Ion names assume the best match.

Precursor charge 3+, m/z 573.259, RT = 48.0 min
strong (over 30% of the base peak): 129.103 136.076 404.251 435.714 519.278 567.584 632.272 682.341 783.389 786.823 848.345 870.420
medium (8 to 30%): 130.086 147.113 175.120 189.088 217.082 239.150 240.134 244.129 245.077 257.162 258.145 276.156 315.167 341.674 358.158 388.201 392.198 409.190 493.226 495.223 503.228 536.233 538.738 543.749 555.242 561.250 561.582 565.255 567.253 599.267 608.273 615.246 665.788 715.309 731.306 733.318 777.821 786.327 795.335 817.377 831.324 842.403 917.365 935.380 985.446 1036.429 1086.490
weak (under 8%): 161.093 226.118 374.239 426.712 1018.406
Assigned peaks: 147.113 [y1], 276.156 [y2], 404.251 [y3], 519.278 [y4], 682.341 [y5], 341.674 [y5^2], 783.389 [y6], 392.198 [y6^2], 870.420 [y7], 435.714 [y7^2], 985.446 [y8], 493.226 [y8^2], 1086.490 [y9], 543.749 [y9^2], 608.273 [y10^2], 665.788 [y11^2], 731.306 [y12^2], 795.335 [y13^2], 257.162 [b2], 388.201 [b3], 503.228 [b4], 632.272 [b5], 733.318 [b6], 848.345 [b7], 935.380 [b8], 1036.429 [b9], 786.327 [b13^2], 129.103 [y1-H2O], 130.086 [y1-NH3], 258.145 [y2-H2O], 426.712 [y7-H2O^2], 599.267 [y10-H2O^2], 786.823 [y13-NH3^2], 239.150 [b2-H2O], 240.134 [b2-NH3], 615.246 [b5-NH3], 715.309 [b6-H2O], 358.158 [b6-H2O^2], 831.324 [b7-NH3], 917.365 [b8-H2O], 1018.406 [b9-H2O], 777.821 [b13-NH3^2], 567.253 [p-H2O^3], 567.584 [p-NH3^3], 161.093 [internal-ST-CO], 189.088 [internal-ST], 217.082 [internal-TD], 244.129 [internal-DK], 245.077 [internal-DE], 536.233 [internal-YDKE], 136.076 [immonium Y]
Call: KQMDETDSTYDKEK, very high
PTMs: none
Chemical formula: C70H112N18O30S
Calculated mass: 1716.7512 Da
Intensity explained: 87%
Backbone bonds with an ion: 13 of 13
Measured neutral mass: 1716.755 Da

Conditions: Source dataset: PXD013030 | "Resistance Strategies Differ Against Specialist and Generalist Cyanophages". Recorded for this sample: organism: Synechococcus; treatment: cyanophage infection. The digesting enzyme was trypsin. Instrument and fragmentation method: Q Exactive, HCD.